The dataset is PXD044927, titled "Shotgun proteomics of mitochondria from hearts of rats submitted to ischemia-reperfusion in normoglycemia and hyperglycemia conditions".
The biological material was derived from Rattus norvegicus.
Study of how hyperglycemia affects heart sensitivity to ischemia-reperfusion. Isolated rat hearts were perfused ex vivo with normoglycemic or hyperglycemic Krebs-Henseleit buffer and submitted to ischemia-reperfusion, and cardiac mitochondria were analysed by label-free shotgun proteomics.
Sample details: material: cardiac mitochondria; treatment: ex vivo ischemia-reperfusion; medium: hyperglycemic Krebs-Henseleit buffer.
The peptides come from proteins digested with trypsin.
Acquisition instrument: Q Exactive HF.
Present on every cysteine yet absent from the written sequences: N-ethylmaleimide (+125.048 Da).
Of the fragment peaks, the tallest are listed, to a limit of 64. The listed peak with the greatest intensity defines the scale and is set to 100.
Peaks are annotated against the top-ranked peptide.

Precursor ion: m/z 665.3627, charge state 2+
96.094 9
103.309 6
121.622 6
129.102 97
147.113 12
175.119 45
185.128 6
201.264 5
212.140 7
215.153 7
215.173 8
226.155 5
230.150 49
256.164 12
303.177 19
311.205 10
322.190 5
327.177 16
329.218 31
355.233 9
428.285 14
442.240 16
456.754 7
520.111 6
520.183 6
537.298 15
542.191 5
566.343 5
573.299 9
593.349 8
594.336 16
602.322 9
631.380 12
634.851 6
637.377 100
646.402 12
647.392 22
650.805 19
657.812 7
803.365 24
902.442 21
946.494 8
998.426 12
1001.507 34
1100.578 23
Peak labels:
  129.102 y1-H2O
  147.113 y1
  212.140 b2-H2O
  230.150 b2
  311.205 b3-H2O
  329.218 b3
  428.285 b4
  442.240 y4
  803.365 y7
  902.442 y8
  1001.507 y9
  1100.578 y10
Top candidate: TKVVVTMEHSAK
Certainty: 99%
Mods: none | Formula: C57H100N16O18S | Mass error: -1.0 ppm | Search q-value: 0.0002 | Protein's organism: Rattus norvegicus | Observed mass: 1328.711 Da